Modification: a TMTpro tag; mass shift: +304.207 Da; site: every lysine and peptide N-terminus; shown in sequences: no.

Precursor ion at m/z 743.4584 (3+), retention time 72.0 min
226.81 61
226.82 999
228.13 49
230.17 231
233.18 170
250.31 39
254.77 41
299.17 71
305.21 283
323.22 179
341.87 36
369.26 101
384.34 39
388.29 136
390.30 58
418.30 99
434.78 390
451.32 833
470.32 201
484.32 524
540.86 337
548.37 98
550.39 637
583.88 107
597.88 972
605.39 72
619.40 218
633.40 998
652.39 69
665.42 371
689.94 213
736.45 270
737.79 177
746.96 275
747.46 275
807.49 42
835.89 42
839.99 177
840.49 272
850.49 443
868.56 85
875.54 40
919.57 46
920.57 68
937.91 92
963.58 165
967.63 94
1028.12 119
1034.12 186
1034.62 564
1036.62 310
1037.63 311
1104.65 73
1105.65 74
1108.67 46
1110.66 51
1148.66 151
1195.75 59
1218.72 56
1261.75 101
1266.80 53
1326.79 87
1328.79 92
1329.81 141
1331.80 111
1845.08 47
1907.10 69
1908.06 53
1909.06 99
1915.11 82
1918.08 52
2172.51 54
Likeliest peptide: KMVINALNAN[Deamidated]VK
Estimated confidence: almost certain, 99%
Competing matches: n/a
PTMs: deamidation on N10 | Calculated mass: 2227.3544 Da | Precursor error: -0.5 ppm | Share of listed intensity explained: 62% | Bonds covered: 11 of 11 | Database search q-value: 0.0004 | Measured neutral mass: 2227.353 Da | Residues the ladder does not order: none
Ions assigned: 451.32 (y1), 550.39 (y2), 665.42 (y3), 736.45 (y4), 850.49 (y5), 963.58 (y6), 1034.62 (y7), 1148.66 (y8), 1261.75 (y9), 369.26 (b1^2+), 868.56 (b2), 434.78 (b2^2+), 967.63 (b3), 484.32 (b3^2+), 540.86 (b4^2+), 597.88 (b5^2+), 633.40 (b6^2+), 689.94 (b7^2+), 746.96 (b8^2+), 839.99 (b10^2+), 737.79 (precursor-NH3^3+), 228.13 (int(IN)), 299.17 (int(INA)), 305.21 (whole tag), 747.46 (b8^2+ isotope), 840.49 (b10^2+ isotope)

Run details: The protease here was trypsin. Spectra were acquired on Orbitrap Fusion Lumos.